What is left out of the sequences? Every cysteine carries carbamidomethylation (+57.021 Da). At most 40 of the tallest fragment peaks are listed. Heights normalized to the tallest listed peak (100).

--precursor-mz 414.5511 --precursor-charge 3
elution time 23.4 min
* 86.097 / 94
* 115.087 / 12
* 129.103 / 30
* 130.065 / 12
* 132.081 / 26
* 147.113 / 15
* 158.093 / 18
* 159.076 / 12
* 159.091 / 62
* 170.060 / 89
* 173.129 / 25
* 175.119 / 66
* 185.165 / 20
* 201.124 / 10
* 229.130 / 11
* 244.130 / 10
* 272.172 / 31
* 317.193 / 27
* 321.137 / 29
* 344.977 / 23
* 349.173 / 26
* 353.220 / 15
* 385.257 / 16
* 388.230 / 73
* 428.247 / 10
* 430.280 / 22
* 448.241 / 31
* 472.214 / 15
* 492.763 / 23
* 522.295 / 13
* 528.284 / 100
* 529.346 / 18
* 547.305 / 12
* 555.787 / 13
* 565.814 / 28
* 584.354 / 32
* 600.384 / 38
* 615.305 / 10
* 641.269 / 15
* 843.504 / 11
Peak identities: y1-NH3 at 158.09, imm(W) at 159.09, y1 at 175.12, y2-NH3 at 229.13, y3 at 317.19, b5-NH3++ at 321.14, y4 at 388.23, y8++ at 428.25, internal-AERD at 472.21, y9++ at 492.76, y10++ at 528.28, y6 at 584.35, b5-NH3 at 641.27
Candidate: WAERDPVAAAR, probability 99%
Mods: none | Formula: C54H84N18O16 | Theoretical neutral mass: 1240.6313 Da | Mass error: +0.2 ppm | Matched intensity: 42% | Backbone bonds with an ion: 7 of 10 | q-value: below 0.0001 | Organism: Frankia alni | Stretches of unproven order: R4-D5, P6-V7
Another precursor seems to contribute: LSAEDKAVIAAR [z=3] - b2 at 201.12, y4 at 430.28, y5 at 529.35, y6 at 600.38, y8 at 843.50

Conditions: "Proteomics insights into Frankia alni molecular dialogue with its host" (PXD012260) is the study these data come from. Sample origin: Frankia alni ACN14a. Recorded for this sample: strain: ACN14a. Protein digestion was performed with trypsin. The mass spectrometer was Q Exactive.